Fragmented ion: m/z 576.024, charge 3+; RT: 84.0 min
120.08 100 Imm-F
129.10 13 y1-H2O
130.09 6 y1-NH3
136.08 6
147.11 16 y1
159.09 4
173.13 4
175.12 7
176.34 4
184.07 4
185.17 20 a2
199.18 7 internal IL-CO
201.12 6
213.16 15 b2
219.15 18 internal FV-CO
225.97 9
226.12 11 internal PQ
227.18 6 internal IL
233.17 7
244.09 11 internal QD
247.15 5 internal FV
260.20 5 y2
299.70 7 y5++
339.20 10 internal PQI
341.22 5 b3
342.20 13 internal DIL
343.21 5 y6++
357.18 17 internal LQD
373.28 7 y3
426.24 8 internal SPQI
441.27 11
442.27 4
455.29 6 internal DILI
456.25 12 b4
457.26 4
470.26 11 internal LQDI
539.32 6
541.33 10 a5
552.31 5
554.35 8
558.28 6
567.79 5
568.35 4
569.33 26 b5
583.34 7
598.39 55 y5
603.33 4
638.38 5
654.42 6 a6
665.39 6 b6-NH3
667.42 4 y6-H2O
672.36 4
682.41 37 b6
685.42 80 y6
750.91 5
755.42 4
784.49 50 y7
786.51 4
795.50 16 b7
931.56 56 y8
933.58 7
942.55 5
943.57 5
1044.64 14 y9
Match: VLQDILIFVSPQILK (confidence 99%)
Modified residues: none
Chemical formula: C83H140N18O21
Explained intensity: 82%
Bond coverage: 12 of 14
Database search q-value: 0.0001
Measured neutral mass: 1725.050 Da

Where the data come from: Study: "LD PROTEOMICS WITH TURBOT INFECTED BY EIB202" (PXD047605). The sample under study is from Scophthalmus maximus. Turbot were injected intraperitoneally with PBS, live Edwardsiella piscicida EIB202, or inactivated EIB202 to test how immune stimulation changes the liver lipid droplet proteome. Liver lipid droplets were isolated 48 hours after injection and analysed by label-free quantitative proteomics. Experimental condition: material: liver lipid droplets; time: 48 hours post-injection; treatment: PBS injection (control). Proteins were digested with trypsin. How were the spectra acquired? On Q Exactive HF, using HCD.